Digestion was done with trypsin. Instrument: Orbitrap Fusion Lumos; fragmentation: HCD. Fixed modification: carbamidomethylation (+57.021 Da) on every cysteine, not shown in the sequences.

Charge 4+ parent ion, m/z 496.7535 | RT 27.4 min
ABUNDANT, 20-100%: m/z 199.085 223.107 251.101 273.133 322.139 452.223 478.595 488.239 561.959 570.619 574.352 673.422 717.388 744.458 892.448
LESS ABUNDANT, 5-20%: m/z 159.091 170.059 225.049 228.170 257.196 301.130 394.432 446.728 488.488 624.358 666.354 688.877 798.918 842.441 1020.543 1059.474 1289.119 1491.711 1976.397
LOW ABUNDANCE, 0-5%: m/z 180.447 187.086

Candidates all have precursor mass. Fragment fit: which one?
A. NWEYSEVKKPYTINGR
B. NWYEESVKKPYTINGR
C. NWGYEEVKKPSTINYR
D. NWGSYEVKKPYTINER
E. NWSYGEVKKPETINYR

Option E: NWSYGEVKKPETINYR.

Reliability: confident
Explained peaks: SY-28 internal 223.11 | y7 892.45 | y14^3 561.96 | y12^2 717.39 | y3 452.22 | SY internal 251.10 | a2 273.13 | y12^3 478.60 | y13^2 798.92 | y7^2 446.73 | y10^2 624.36 | immonium W 159.09 | y5 666.35 | y11^2 688.88 | y8 1020.54 | VK internal 228.17 | KK internal 257.20 | y14^2 842.44 | b2 301.13